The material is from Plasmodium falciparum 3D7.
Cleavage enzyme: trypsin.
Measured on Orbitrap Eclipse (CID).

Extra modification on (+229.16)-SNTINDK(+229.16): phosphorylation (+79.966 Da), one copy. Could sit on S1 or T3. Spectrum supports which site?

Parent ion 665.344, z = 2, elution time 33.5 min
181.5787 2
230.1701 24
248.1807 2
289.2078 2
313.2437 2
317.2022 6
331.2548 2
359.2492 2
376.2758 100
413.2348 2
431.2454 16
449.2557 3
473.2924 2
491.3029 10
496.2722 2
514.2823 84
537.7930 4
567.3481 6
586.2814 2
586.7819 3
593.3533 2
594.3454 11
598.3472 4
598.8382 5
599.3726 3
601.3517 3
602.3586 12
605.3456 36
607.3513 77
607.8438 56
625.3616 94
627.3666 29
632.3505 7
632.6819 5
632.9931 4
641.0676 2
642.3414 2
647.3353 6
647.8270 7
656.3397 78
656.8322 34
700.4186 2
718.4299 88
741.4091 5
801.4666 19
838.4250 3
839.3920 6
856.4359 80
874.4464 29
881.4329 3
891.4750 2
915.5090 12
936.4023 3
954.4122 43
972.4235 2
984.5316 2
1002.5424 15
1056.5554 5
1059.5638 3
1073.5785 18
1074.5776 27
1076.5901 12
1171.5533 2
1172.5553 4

T3 carries the modification: (+229.16)-SNT(+79.97)INDK(+229.16). The observation of b1 at 317.2022 and b2 at 431.2454 is consistent with T3 and inconsistent with S1.

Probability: 0.99
Explained peaks: y1 376.2758 | y4 718.4299 | b3-H3PO4 514.2823 | b6-H3PO4 856.4359 | prec-H2O^2 656.3397 | b6 954.4122 | y3 605.3456 | prec-NH3^2 656.8322 | b4-H3PO4 627.3666 | intact tag 230.1701 | y5-H3PO4 801.4666 | b2 431.2454 | y6-H3PO4 915.5090 | y2 491.3029 | b1 317.2022 | b5 839.3920 | b5-H3PO4 741.4091 | y5-H2O 881.4329 | b6-H2O 936.4023 | a1 289.2078 | y2-H2O 473.2924 | y4-H2O 700.4186 | y1-NH3 359.2492 | b2-H2O 413.2348